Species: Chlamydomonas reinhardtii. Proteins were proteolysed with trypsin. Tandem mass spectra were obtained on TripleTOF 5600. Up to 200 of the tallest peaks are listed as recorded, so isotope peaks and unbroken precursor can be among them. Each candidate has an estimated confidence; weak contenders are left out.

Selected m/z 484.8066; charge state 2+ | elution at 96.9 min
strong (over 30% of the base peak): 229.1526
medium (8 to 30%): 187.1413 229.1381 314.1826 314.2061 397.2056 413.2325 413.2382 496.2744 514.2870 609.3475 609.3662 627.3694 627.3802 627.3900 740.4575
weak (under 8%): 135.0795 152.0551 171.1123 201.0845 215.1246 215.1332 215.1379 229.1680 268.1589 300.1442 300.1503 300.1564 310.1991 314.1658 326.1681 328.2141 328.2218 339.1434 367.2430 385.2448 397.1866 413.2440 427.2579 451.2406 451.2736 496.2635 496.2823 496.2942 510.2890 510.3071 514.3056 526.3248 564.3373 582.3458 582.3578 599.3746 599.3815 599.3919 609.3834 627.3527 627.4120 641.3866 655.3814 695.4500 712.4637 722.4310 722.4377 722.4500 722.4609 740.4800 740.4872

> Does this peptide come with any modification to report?
None to report.

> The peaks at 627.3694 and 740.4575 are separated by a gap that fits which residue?
That is a gap of 113.0881, so it matches leucine or isoleucine (L/I) (residue mass 113.0841).

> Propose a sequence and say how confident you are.
TLVAELIPL
Posterior probability: 99%

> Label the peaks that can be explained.
y2 229.1526, b6-H2O 609.3662, a2 187.1413, b6 627.3694, b7 740.4575, internal LVAE 413.2382, b5-H2O 496.2744, b3 314.2061, b5 514.2870, b2 215.1379, a6 599.3746, b7-H2O 722.4500, internal VA 171.1123, internal AE 201.0845, internal VAE 300.1564, b4 385.2448

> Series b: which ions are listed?
b2, b3, b4, b5, b6 and b7.

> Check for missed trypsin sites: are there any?
None were missed.